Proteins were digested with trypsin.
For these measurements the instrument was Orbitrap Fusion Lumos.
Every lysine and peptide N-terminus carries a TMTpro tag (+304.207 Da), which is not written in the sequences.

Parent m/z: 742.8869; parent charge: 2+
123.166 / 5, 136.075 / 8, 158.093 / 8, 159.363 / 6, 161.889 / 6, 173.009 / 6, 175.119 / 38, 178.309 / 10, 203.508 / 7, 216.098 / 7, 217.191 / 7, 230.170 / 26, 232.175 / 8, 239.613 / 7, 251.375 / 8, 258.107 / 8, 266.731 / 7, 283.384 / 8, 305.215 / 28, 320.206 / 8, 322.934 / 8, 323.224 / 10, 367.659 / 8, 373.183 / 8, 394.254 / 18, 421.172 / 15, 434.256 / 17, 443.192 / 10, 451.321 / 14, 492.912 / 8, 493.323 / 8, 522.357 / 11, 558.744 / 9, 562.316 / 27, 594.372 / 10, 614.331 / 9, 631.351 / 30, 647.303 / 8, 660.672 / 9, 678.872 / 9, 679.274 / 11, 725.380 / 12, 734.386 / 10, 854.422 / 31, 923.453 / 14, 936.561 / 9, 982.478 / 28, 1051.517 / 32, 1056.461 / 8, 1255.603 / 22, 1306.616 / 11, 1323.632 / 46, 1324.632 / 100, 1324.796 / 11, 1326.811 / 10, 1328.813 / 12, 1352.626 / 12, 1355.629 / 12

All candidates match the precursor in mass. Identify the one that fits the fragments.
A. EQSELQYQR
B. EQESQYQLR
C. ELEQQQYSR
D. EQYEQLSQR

EQYEQLSQR, labeled D. Matched b and y ion counts: 5 for A, 5 for B, 3 for C and 9 for D.

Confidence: confident, 99%
Fragment ions: 175.119: y1; 1051.517: y8; 854.422: b4; 631.351: y5; 982.478: b5; 305.215: cleaved tag; 562.316: b2; 434.256: b1; 421.172: internal QYE; 923.453: y7; 725.380: b3; 614.331: y5-NH3; 373.183: y3-NH3; 158.093: y1-NH3; 136.075: imm Y